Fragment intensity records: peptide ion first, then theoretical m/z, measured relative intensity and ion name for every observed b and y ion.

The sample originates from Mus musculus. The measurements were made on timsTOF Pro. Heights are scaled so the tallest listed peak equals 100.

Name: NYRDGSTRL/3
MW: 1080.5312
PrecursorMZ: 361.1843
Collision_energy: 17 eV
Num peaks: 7
389.251 33 y3
402.720 38 y7++
475.726 54 b8++
476.283 31 y4
484.251 100 y8++
533.304 25 y5
648.331 32 y6

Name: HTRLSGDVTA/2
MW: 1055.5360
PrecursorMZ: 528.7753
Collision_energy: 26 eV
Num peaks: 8
395.215 38 b3
595.331 22 b5
652.353 20 b6
767.379 100 b7
818.437 81 y8
866.448 67 b8
919.484 38 y9
967.496 38 b9

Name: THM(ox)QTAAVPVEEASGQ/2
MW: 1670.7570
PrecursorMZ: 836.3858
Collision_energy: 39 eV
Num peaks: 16
362.167 24 y4
386.149 12 b3
491.210 17 y5
514.208 13 b4
615.256 19 b5
620.252 44 y6
686.293 13 b6
719.321 19 y7
757.330 44 b7
816.373 100 y8
856.398 84 b8
915.442 15 y9
953.451 9 b9
986.479 2 y10
1052.519 17 b10
1057.516 4 y11

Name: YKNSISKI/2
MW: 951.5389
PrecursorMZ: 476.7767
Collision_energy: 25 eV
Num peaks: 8
347.229 80 y3
406.208 63 b3
547.345 40 y5
606.325 14 b5
661.388 90 y6
693.357 100 b6
789.483 70 y7
821.452 27 b7

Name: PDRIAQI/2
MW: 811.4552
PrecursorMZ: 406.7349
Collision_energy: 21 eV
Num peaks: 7
331.198 35 y3
369.188 44 b3
482.272 27 b4
553.309 100 b5
600.383 49 y5
681.368 51 b6
715.410 87 y6